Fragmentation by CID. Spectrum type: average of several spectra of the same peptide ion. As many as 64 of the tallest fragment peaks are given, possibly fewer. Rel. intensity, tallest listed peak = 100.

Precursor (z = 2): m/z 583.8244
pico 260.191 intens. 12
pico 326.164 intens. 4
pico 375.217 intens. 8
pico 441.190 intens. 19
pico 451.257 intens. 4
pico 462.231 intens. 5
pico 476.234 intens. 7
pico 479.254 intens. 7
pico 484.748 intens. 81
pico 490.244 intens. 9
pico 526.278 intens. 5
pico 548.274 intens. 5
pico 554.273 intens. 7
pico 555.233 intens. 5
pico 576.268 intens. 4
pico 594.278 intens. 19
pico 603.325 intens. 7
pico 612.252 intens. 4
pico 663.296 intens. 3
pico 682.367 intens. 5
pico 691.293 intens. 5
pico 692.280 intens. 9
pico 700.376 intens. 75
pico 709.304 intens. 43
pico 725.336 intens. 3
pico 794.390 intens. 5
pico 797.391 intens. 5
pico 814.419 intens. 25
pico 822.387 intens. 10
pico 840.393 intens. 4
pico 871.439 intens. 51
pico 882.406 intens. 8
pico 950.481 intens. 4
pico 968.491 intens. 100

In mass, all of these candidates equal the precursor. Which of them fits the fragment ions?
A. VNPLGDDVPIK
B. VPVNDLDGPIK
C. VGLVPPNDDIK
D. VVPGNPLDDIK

D fits best. Per candidate, the matched b and y ions number 1 for A, 2 for B, 3 for C and 9 for D.

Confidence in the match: 99%
Identified fragments: 260.191 is y2, 326.164 is internal PLD, 375.217 is y3, 441.190 is internal PLDD, 476.234 is y9-NH3++, 479.254 is internal PGNPL, 484.748 is y9++, 490.244 is y4, 554.273 is internal PLDDI, 594.278 is internal PGNPLD, 603.325 is y5, 682.367 is y6-H2O, 700.376 is y6, 797.391 is y7-NH3, 814.419 is y7, 871.439 is y8, 950.481 is y9-H2O, 968.491 is y9